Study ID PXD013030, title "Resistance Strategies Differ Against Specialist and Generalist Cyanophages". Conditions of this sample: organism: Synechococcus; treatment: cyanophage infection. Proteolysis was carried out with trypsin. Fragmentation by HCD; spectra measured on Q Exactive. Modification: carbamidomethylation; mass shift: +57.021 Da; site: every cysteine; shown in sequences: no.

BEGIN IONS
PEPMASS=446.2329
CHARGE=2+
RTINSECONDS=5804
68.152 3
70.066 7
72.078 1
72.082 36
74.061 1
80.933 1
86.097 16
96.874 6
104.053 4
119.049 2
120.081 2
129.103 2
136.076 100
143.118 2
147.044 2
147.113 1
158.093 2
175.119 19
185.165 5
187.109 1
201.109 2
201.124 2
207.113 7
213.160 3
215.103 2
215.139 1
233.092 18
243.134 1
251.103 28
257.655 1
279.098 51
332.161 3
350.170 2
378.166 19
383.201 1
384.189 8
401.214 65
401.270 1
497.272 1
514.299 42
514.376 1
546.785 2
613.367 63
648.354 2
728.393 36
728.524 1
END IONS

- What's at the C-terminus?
  Arginine, i.e. R.

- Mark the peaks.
  175.119 y1
401.214 y3
514.299 y4
257.655 y4++
613.367 y5
728.393 y6
279.098 b2
378.166 b3
158.093 y1-NH3
383.201 y3-H2O
384.189 y3-NH3
497.272 y4-NH3
251.103 a2
350.170 a3
185.165 VL-CO internal
187.109 DV-CO internal
213.160 VL internal
215.103 DV internal
70.066 immonium P
72.082 immonium V
86.097 immonium L/I
136.076 immonium Y

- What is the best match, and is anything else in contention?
  1. YDVLPER, probability 99%

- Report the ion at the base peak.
  The peak at m/z 136.076 is immonium Y: the immonium ion of tyrosine.